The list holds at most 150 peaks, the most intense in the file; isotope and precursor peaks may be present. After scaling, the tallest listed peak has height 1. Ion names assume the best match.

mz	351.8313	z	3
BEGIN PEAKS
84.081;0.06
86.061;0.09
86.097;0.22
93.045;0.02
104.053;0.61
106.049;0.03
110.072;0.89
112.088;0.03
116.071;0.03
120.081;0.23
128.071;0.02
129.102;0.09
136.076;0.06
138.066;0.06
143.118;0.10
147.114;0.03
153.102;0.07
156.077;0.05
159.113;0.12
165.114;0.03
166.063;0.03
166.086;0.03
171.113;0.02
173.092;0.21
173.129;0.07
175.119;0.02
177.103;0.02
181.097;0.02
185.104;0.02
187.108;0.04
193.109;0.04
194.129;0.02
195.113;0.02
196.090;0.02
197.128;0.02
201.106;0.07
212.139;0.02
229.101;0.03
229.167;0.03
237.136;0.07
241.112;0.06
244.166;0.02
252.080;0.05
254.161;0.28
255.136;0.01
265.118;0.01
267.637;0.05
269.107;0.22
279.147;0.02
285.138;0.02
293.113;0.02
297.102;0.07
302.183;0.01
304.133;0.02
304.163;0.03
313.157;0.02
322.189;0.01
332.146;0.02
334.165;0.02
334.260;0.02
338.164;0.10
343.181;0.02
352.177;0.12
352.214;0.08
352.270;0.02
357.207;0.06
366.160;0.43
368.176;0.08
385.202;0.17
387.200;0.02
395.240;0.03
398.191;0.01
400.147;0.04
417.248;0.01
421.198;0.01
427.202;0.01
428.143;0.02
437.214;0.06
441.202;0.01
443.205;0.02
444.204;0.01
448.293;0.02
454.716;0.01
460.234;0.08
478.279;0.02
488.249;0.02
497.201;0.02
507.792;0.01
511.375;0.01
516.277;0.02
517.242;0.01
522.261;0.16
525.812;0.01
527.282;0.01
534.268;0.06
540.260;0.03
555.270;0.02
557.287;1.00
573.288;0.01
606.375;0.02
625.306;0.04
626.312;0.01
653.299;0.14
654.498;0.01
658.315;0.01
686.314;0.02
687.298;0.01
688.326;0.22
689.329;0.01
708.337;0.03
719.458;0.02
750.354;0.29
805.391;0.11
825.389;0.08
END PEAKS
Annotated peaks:
y2 +PG	173.092
y3 +M	304.133
y4 +R	460.234
y5 +P	557.287
y5++	279.147
y6 +M	688.326
y7 +H	825.389
b2 +PM	229.101
b3 +H	366.160
b4 +M	497.201
b6 +PR	750.354
b7++ +M	441.202
y4-NH3	443.205
y5-NH3	540.260
a2	201.106
a3	338.164
int MH-CO	241.112
int PR	254.161
int MH	269.107
int MPR	385.202
int MHM	400.147
int HMPR	522.261
immonium M	104.053
immonium H	110.072
immonium R-NH3	112.088
y4-NH3 isotope	444.204
y6 isotope	689.329
Best hit: PMHMPRMPG
Chance of being right: 99%
Other candidates: nothing close
PTMs: none
Calculated mass: 1052.4718 Da
Bond coverage: 6 of 8
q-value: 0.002
Source protein: Enamelin (ENAM, Q9NRM1)
Taxon: Homo sapiens

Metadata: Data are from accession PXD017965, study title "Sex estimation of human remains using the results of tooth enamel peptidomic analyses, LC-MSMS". The sample was sourced from Homo sapiens. Sample conditions: material: tooth enamel (archaeological remains). The experiment did not involve protease digestion of the sample. Instrument | Q Exactive.